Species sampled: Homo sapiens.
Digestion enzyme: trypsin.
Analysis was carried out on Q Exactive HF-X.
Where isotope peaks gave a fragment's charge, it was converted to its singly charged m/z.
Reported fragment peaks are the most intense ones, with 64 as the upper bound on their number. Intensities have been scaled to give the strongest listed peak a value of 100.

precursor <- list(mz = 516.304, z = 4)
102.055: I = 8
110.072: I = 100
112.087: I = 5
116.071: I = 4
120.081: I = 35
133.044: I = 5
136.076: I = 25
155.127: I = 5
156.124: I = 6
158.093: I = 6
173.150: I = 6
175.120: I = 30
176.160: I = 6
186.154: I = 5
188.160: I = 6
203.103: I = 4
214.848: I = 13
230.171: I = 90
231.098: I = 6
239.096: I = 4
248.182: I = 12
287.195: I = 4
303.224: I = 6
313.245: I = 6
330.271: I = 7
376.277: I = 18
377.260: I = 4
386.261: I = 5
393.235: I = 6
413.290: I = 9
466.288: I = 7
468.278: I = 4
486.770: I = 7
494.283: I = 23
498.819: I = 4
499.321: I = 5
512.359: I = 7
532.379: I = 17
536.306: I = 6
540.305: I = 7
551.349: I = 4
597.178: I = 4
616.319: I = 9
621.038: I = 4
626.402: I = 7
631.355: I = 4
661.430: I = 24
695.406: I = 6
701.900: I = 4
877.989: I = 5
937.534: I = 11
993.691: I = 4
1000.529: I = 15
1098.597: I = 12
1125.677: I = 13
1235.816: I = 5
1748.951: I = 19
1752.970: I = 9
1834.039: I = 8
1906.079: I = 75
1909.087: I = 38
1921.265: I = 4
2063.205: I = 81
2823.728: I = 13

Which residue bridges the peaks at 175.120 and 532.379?
A residue mass of 357.258, that of lysine (K) with a TMT 6/10/11-plex tag, matches the observed gap of 357.259.

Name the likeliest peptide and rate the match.
[TMT6plex]-YFVK[TMT6plex]EFEEK[TMT6plex]R (prob. 99%)

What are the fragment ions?
m/z 175.120: y1
m/z 532.379: y2
m/z 937.534: y5
m/z 393.235: b1
m/z 540.305: b2
m/z 498.819: b4^2+
m/z 1125.677: b5
m/z 158.093: y1-17
m/z 102.055: imm E
m/z 112.087: imm R-17
m/z 120.081: imm F
m/z 136.076: imm Y
m/z 230.171: intact tag

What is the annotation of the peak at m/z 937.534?
You are looking at y5 at m/z 937.534, which corresponds to the last 5 residues (FEEKR), charge 1+.